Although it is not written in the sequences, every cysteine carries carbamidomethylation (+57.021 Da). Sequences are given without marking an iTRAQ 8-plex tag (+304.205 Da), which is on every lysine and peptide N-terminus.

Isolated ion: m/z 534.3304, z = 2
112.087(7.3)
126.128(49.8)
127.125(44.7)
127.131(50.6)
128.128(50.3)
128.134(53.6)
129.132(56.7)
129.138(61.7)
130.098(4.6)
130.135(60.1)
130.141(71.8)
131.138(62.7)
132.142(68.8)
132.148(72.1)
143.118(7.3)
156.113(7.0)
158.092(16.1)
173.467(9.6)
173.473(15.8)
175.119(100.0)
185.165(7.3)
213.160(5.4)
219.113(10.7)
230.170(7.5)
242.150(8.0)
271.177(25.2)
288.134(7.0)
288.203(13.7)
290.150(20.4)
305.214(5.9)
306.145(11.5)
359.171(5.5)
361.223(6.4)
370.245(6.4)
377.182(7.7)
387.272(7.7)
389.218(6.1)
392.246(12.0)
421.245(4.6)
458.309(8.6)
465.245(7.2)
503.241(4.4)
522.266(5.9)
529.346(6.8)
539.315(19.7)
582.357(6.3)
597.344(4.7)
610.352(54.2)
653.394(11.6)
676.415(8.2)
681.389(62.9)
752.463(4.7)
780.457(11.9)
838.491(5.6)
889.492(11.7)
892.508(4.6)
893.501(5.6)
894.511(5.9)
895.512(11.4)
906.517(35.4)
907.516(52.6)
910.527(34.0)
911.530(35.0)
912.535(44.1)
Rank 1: SFAAVIR
How sure: 99%
Molecular formula: C42[13C]7H82N13[15N]O12
Calculated monoisotopic mass: 1066.6442 Da
Precursor error: +1.9 ppm
Explained intensity: 28%
Backbone bonds with an ion: 6 of 6
Protein match: Squalene synthase ERG9 (ERG9, P29704)
Protein positions: 52-58
Precursor neutral mass: 1066.646 Da
Explained peaks: 175.119: y1+, 288.203: y2+, 387.272: y3+, 458.309: y4+, 529.346: y5+, 676.415: y6+, 392.246: b1+, 539.315: b2+, 610.352: b3+, 681.389: b4+, 780.457: b5+, 158.092: y1-NH3+, 271.177: y2-NH3+, 370.245: y3-NH3+, 582.357: a3+, 653.394: a4+, 752.463: a5+, 242.150: int AAV, 290.150: int FAA, 389.218: int FAAV, 112.087: immonium R-NH3, 305.214: tag ion

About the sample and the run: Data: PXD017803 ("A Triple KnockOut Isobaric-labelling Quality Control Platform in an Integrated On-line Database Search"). Material from Saccharomyces cerevisiae was analysed. Proteins were digested with trypsin. Fragmentation = HCD.